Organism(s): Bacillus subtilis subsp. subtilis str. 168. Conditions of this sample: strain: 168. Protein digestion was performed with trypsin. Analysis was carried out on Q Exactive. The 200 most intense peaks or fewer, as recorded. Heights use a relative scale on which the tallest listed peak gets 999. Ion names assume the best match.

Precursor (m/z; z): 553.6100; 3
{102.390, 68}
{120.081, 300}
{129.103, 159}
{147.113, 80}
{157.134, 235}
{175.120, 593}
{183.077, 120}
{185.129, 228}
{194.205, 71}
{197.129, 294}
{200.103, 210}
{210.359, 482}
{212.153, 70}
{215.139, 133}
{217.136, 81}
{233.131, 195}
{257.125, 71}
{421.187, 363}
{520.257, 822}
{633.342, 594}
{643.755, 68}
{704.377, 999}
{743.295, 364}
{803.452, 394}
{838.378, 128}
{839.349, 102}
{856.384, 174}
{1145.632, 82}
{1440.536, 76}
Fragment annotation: internal AI-CO 157.134, y1 175.120, b2-NH3 183.077, internal AI 185.129, b2 200.103, b3 257.125, y3 421.187, y4 520.257, y5 633.342, y6 704.377, b8 743.295, y7 803.452, b9-H2O 838.378, b9-NH3 839.349, b9 856.384
Suggested sequence: AQGAGNEDIVAIVMDR - secure, 99%
Modifications: none
Formula: C68H115N21O25S
Mass error: -0.7 ppm
Explained intensity: 71%
Bonds covered: 9 of 15
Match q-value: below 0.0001
From protein: Surfactin synthase subunit 2 (srfAB, Q04747)
Measured neutral mass: 1657.808 Da